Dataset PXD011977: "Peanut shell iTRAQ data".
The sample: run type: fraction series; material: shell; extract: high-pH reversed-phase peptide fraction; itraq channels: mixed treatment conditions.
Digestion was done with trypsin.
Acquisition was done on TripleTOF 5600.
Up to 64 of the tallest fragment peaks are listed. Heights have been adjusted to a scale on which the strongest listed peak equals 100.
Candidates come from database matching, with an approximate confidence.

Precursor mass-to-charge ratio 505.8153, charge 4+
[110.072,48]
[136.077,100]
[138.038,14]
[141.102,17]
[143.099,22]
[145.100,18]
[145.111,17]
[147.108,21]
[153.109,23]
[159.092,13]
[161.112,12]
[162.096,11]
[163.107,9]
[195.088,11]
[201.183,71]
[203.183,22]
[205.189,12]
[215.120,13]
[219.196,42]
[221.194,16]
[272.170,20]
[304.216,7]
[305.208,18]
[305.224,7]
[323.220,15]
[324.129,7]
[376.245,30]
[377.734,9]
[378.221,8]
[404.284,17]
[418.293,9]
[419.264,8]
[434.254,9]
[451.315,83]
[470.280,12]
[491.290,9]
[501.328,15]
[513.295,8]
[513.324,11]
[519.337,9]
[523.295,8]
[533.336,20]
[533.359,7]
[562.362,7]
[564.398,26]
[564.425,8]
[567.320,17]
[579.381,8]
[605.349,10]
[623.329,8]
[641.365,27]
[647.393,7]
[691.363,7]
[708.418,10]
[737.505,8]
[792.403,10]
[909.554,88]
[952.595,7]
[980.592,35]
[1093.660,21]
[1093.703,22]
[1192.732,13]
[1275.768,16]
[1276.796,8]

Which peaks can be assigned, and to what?
136.08: Y immonium | 909.55: b3 | 451.32: y1 | 980.59: b4 | 564.40: y2 | 1093.66: b5 | 305.21: intact tag | 1275.77: b7-18 | 1192.73: b6 | 605.35: y8-17^2+ | 737.51: b1 | 647.39: b7^2+ | 952.60: a4

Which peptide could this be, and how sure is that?
[iTRAQ8plex]-K[iTRAQ8plex]GDALVTYLK[iTRAQ8plex] [99%]

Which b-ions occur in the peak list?
b1, b3, b4, b5, b6 and b7.

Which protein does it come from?
RRM domain-containing protein (Ahy_B09g097279, A0A444XNT7), residues 301 to 310 (other genes whose proteins hold it: 1).

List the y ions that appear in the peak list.
y1 and y2.

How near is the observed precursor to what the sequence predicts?
Calculated m/z: 505.8197; error: -8.7 ppm.